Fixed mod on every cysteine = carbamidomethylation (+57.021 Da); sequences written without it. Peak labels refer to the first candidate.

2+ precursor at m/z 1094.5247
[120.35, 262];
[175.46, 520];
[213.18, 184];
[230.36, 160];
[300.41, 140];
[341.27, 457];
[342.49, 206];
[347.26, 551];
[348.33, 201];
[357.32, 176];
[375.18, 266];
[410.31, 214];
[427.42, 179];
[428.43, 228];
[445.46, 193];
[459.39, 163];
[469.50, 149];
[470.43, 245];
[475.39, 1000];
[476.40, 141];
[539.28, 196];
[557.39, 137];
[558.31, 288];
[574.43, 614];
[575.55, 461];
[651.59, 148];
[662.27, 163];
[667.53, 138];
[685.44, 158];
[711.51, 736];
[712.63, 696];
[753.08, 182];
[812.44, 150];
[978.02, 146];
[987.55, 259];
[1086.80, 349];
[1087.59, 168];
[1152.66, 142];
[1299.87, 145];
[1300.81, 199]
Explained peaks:
ion	m/z
imm F	120.35
y3+	347.26
b5-H2O+	410.31
b5+	428.43
y4+	475.39
y4+ iso1	476.40
b6-NH3+	539.28
y5-NH3+	557.39
y5+	574.43
b7-H2O+	667.53
b7+	685.44
y6+	711.51
y7+	812.44
y10+	1152.66
y11+	1299.87
First choice: AGSPDQEGFFNLLTHVQGDR
Assignment confidence: 0.99
PTMs: none; Formula: C95H142N28O32; Bond coverage: 9 of 19; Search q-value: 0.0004; Source protein: Purkinje cell protein 2 (Pcp2, P12660); Protein's organism: Mus musculus

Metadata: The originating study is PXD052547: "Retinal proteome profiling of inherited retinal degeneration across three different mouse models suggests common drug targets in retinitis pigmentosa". The analysed material came from Mus musculus. The study profiles the retinal proteome of three inherited retinal degeneration mouse models (rd10, RhoP23H/WT and Rpe65 knockout) against age- and sex-matched wild-type mice to find shared disease pathways and drug targets in retinitis pigmentosa. Cohorts were raised at two institutions and measured in three facilities with data-dependent or data-independent acquisition. The runs here are P23H heterozygous retinas from one data-dependent acquisition cohort. Recorded for this sample: material: retina; genotype: RhoP23H/WT heterozygous; health: retinitis pigmentosa model (autosomal dominant). The enzyme used for digestion was trypsin. Peptides were fragmented with HCD and the spectra were recorded on Orbitrap Fusion Lumos. Fragment m/z values are accurate only to about 0.5.